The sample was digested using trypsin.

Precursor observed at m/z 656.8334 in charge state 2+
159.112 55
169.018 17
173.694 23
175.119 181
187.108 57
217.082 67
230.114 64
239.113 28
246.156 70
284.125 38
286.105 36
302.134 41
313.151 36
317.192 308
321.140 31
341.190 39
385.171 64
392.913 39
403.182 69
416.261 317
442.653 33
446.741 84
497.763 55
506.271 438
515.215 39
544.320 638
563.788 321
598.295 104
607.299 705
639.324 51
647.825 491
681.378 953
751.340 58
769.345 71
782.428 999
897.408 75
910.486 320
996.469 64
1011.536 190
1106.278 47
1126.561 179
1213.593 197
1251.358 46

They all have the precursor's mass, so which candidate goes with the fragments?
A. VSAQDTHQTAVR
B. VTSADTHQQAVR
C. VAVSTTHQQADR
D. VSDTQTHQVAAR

VSDTQTHQVAAR, option D. Matched b and y ions stand at 6 for A, 3 for B, 3 for C and 21 for D.

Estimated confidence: very high
Peaks accounted for: 159.112 is a2, 175.119 is y1, 187.108 is b2, 217.082 is int(DT), 230.114 is int(TQ), 239.113 is int(TH), 246.156 is y2, 284.125 is b3-H2O, 302.134 is b3, 317.192 is y3, 341.190 is y6++, 403.182 is b4, 416.261 is y4, 446.741 is y8-H2O++, 506.271 is y9++, 544.320 is y5, 563.788 is y10++, 598.295 is y11-H2O++, 607.299 is y11++, 647.825 is precursor-H2O++, 681.378 is y6, 751.340 is b7-H2O, 769.345 is b7, 782.428 is y7, 897.408 is b8, 910.486 is y8, 996.469 is b9, 1011.536 is y9, 1126.561 is y10, 1213.593 is y11